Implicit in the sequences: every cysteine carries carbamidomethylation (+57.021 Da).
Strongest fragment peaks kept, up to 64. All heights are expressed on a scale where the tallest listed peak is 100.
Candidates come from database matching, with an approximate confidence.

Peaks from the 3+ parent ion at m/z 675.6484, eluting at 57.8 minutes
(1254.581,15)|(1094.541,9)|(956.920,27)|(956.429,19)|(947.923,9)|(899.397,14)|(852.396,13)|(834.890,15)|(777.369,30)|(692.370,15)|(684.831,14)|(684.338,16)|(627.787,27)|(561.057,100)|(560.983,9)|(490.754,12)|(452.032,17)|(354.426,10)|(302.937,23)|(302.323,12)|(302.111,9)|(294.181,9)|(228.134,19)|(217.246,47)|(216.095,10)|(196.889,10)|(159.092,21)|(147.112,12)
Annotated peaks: y12(2+) = 777.369, y10(2+) = 627.787, imm W = 159.092, b2 = 228.134, y15(2+) = 956.429, y11(2+) = 684.338, y6 = 692.370, y13(2+) = 834.890, y10 = 1254.581, y14(2+) = 899.397, y7 = 852.396, y1 = 147.112, y8(2+) = 490.754, y2 = 294.181, y15-NH3(2+) = 947.923, internal-DW = 302.111, y9 = 1094.541
Interpretation: INEDWLCNKCGVQNFK, probability 0.99
Mods: only the fixed ones
Calculated mass: 2023.9244 Da
Precursor mass error: -0.5 ppm
Matched intensity: 49%
Cleavages seen: 12 of 15
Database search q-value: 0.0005
Species: Homo sapiens
Neutral mass: 2023.923 Da
Order not shown by the fragments: G11-N14

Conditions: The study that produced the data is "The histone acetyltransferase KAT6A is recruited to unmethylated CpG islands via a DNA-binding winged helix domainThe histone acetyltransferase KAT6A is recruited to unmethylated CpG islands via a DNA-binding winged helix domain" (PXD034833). This one is from Homo sapiens. Recorded for this sample: strain: HEK293; material: cells; extract: FLAG immunoprecipitation. For digestion, trypsin was used. For these measurements the instrument was Q Exactive HF and fragmentation was done by HCD.